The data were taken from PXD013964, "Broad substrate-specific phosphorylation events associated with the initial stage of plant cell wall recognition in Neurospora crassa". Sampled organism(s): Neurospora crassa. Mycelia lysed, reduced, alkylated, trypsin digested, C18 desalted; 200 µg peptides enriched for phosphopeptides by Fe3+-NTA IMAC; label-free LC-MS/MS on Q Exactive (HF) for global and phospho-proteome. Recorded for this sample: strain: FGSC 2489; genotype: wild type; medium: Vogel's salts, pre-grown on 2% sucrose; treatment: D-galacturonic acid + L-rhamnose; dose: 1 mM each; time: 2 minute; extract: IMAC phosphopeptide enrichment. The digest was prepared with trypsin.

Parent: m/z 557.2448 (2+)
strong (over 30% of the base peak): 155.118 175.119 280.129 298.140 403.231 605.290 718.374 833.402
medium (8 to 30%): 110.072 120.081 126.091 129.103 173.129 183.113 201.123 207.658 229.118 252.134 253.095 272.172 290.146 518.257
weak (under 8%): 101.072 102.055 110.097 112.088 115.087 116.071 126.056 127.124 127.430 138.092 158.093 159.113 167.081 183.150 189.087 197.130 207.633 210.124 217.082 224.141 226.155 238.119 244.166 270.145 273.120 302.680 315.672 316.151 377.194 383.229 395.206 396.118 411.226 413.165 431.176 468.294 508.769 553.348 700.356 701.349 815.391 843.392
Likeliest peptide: S[+79.9663]IDLSDIDR
Probability: 0.99
Other contenders: nothing close
Chemical formula: C42H73N12O21P; Monoisotopic mass: 1112.4751 Da; Intensity explained: 62%; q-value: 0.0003; Protein: DUF7357 domain-containing protein (NCU07187, V5ILS4); Precursor neutral mass: 1112.475 Da; Order not shown by the fragments: S1-I2
Matched peaks: 112.088 (imm R-NH3), 158.093 (y(1)-NH3), 173.129 (internal LS-CO), 175.119 (y(1)), 183.113 (b(2)-H3PO4), 201.123 (internal LS), 229.118 (internal ID), 253.095 (a(2)), 273.120 (y(2)-NH3), 290.146 (y(2)), 298.140 (b(3)-H3PO4), 316.151 (internal DLS), 396.118 (b(3)), 403.231 (y(3)), 411.226 (b(4)-H3PO4), 431.176 (internal DLSD), 518.257 (y(4)), 605.290 (y(5)), 701.349 (y(6)-NH3), 718.374 (y(6)), 815.391 (y(7)-H2O), 833.402 (y(7))